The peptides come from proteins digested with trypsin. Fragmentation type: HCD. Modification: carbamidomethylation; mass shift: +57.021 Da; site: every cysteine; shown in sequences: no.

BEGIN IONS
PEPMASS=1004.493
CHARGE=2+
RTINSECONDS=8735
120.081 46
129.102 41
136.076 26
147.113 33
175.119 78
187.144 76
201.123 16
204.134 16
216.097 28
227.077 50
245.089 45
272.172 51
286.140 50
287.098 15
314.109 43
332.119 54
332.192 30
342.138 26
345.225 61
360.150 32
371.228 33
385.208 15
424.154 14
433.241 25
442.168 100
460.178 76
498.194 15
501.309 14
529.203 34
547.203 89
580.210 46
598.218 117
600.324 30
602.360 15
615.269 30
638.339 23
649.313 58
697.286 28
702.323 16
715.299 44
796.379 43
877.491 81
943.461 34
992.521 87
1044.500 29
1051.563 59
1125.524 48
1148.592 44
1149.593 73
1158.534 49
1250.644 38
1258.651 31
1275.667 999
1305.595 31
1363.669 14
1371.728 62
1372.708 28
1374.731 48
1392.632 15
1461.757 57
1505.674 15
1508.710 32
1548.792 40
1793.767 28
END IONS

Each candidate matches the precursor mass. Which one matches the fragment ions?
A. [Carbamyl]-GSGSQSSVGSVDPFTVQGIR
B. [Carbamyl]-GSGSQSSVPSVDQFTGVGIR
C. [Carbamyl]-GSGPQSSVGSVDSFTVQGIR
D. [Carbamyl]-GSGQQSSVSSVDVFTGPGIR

Answer: B, [Carbamyl]-GSGSQSSVPSVDQFTGVGIR. b and y ions matched to peaks: 11 for A, 15 for B, 4 for C and 3 for D.

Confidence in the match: very likely
What each peak is:
120.081 imm(F)
175.119 y1
216.097 int SQ
227.077 b3-H2O
245.089 b3
314.109 b4-H2O
332.119 b4
345.225 y3
360.150 int SGSQ
442.168 b5-H2O
460.178 b5
501.309 y5
529.203 b6-H2O
547.203 b6
602.360 y6
638.339 y12(2+)
715.299 b8-H2O
877.491 y8
992.521 y9
1258.651 y12-NH3
1275.667 y12
1374.731 y13
1461.757 y14
1548.792 y15